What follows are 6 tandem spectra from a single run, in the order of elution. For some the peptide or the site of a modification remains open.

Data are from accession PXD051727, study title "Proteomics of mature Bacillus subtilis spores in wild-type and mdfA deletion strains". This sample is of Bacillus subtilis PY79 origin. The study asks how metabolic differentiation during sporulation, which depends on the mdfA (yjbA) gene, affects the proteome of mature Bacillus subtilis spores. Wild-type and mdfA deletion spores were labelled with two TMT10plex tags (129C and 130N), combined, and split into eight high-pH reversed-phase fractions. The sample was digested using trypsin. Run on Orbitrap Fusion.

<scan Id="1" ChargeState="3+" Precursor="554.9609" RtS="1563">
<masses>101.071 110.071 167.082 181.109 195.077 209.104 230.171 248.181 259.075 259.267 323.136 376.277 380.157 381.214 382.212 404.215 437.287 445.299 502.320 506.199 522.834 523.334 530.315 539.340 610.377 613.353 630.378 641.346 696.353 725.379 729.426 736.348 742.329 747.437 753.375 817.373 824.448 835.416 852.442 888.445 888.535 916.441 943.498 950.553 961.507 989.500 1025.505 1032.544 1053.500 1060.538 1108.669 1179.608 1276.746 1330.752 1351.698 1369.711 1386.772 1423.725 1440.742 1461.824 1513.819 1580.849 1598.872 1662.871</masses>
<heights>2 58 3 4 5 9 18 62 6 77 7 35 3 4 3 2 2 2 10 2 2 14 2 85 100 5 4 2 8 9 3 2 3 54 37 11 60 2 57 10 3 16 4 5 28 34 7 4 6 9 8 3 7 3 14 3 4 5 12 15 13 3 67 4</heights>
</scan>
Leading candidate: (+229.16)-Q(-17.03)M(+15.99)QGSGVHAYK(+229.16) - 0.30 or (+229.16)-QM(+15.99)Q(-17.03)GSGVHAYK(+229.16) - 0.30 or something unlisted - 0.40
Annotation (first sequence):
- Q immonium, 101.071
- H immonium, 110.071
- whole tag, 230.171
- y1, 376.277
- y2, 539.340
- y3, 610.377
- b5-CH4SO, 696.353
- y4-H2O, 729.426
- y4, 747.437
- b6-CH4SO, 753.375
- b6, 817.373
- b7-CH4SO, 852.442
- a7, 888.445
- b7, 916.441
- b8-CH4SO, 989.500
- a8, 1025.505
- b8, 1053.500
- b9-CH4SO, 1060.538
- p, 1662.871

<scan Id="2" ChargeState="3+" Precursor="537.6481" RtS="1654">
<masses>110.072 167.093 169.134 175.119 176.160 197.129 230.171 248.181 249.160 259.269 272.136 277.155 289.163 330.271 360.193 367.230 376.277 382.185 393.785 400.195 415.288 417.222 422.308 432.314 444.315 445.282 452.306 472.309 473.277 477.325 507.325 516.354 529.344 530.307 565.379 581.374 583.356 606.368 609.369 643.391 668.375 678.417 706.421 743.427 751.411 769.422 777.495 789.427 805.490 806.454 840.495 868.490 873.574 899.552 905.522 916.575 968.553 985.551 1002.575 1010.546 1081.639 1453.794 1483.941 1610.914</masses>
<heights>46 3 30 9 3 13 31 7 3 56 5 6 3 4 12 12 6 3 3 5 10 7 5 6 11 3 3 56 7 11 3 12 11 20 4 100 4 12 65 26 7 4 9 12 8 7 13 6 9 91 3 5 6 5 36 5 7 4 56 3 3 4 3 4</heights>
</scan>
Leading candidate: K(+229.16)GGHPVYLIQNR - 0.85 or (+229.16)-KGGHPVYLIQNR - 0.15
Modified residues: a TMT 6/10/11-plex tag on K1
Chemical formula: C70[13C]4H120N21[15N]O18
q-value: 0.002
Annotation (first sequence):
- H immonium, 110.072
- internal PV-CO, 169.134
- y1, 175.119
- internal PV, 197.129
- whole tag, 230.171
- internal YL-CO, 249.160
- y2-NH3, 272.136
- internal YL, 277.155
- y2, 289.163
- a1, 330.271
- internal PVY, 360.193
- y3-NH3, 400.195
- b2, 415.288
- y3, 417.222
- a3, 444.315
- b3, 472.309
- internal PVYL, 473.277
- y4, 530.307
- a4, 581.374
- b4, 609.369
- y5, 643.391
- b5, 706.421
- a6, 777.495
- y6-NH3, 789.427
- b6, 805.490
- y6, 806.454
- y7, 905.522
- b7, 968.553
- y8-NH3, 985.551
- y8, 1002.575
- b8, 1081.639

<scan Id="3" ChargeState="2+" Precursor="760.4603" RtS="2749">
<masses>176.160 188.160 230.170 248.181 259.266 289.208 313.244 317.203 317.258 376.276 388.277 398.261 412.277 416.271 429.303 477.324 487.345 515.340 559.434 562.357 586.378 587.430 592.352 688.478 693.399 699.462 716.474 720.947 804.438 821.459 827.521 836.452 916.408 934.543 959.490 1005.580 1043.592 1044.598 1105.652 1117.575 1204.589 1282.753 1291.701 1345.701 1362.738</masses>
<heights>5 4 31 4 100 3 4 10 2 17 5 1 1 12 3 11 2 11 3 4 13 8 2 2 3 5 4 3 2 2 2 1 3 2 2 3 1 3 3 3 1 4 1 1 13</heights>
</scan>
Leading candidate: (+229.16)-SVVALQTDTK(+229.16) - 0.99
Modified residues: a TMT 6/10/11-plex tag on the N-terminus and a TMT 6/10/11-plex tag on K10
Chemical formula: C61[13C]8H120N14[15N]2O21
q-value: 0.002
Annotation:
- whole tag, 230.170
- a1, 289.208
- b1, 317.203
- y1, 376.276
- a2, 388.277
- b2-H2O, 398.261
- b2, 416.271
- y2, 477.324
- a3, 487.345
- b3, 515.340
- b4, 586.378
- y3, 592.352
- y4, 693.399
- b5, 699.462
- y5-NH3, 804.438
- y5, 821.459
- b6, 827.521
- y6, 934.543
- y7, 1005.580
- b8, 1043.592

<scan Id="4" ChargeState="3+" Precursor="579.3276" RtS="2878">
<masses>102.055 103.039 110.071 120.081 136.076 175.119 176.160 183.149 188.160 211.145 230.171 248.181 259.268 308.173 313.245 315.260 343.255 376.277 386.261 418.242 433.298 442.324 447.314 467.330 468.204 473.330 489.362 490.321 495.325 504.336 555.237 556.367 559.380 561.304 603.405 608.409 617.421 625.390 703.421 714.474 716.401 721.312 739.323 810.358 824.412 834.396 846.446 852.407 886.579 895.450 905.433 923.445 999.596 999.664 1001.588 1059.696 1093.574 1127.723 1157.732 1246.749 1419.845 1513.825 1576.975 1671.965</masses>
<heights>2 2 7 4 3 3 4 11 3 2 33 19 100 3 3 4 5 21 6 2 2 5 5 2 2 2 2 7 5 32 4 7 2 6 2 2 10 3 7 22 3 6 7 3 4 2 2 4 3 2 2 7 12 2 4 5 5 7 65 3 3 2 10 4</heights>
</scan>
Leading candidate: IGHC(+57.02)SPSIAVPIGAK(+229.16) - 0.99
Modified residues: carbamidomethylation on C4 and a TMT 6/10/11-plex tag on K15
Chemical formula: C74[13C]4H131N20[15N]O21S
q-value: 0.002
Annotation:
- H immonium, 110.071
- whole tag, 230.171
- b3, 308.173
- y1, 376.277
- y2, 447.314
- b4, 468.204
- y3, 504.336
- b5, 555.237
- y4, 617.421
- y5, 714.474
- b7-H2O, 721.312
- b7, 739.323
- a8, 824.412
- b8-H2O, 834.396
- b8, 852.407
- a9, 895.450
- b9-H2O, 905.433
- b9, 923.445

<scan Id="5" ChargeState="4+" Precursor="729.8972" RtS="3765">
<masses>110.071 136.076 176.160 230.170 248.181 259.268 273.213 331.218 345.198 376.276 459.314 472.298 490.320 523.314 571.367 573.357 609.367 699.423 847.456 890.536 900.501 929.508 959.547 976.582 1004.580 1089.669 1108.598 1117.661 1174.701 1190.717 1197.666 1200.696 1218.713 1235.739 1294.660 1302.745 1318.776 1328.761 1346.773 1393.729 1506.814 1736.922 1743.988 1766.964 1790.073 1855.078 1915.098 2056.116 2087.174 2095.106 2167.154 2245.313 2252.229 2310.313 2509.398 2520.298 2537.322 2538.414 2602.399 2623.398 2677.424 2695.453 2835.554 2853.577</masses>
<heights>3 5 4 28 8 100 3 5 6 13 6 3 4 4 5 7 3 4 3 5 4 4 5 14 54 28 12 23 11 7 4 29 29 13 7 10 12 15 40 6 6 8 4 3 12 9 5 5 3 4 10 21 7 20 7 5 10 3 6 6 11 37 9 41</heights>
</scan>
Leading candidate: (+229.16)-DK(+229.16)TSNITQLVADQSGQIM(+15.99)NK(+229.16) with a sodium ion in place of a proton (+21.982 Da); the site is not settled - 0.90
Annotation:
- whole tag, 230.170
- b1, 345.198
- y1, 376.276
- y2, 490.320
- y3-CH4SO, 573.357
- b4, 890.536
- a5, 976.582
- b5, 1004.580
- a6, 1089.669
- b6, 1117.661
- a7, 1190.717
- b7-H2O, 1200.696
- b7, 1218.713
- y10-CH4SO, 1294.660
- a8, 1318.776
- b8-H2O, 1328.761
- b8, 1346.773
- y11-CH4SO, 1393.729
- y12-CH4SO, 1506.814
- b12, 1766.964
- b16, 2167.154

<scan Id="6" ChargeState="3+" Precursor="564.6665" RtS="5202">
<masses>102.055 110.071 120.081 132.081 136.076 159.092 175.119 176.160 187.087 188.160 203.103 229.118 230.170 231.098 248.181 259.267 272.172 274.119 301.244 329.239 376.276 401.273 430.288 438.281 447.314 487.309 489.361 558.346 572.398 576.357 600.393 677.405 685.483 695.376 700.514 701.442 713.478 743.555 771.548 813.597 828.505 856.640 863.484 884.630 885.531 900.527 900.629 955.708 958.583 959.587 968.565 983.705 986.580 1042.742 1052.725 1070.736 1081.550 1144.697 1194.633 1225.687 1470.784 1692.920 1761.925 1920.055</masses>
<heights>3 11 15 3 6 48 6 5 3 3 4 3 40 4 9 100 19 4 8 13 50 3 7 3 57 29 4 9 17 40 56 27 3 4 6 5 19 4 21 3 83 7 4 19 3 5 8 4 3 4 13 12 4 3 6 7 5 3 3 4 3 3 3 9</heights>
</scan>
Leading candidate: (+229.16)-VTGLLDWTEAK(+229.16) as its M+1 isotope - 0.99
Modified residues: a TMT 6/10/11-plex tag on the N-terminus and a TMT 6/10/11-plex tag on K11
Chemical formula: C72[13C]8H129N15[15N]2O22
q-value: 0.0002
Annotation:
- E immonium, 102.055
- W immonium, 159.092
- internal TE-CO, 203.103
- internal LD, 229.118
- whole tag, 230.170
- internal TE, 231.098
- a1, 301.244
- b1, 329.239
- y1, 376.276
- b2, 430.288
- y2, 447.314
- b3, 487.309
- y3-H2O, 558.346
- a4, 572.398
- y3, 576.357
- b4, 600.393
- y4, 677.405
- a5, 685.483
- b5, 713.478
- b6, 828.505
- y5, 863.484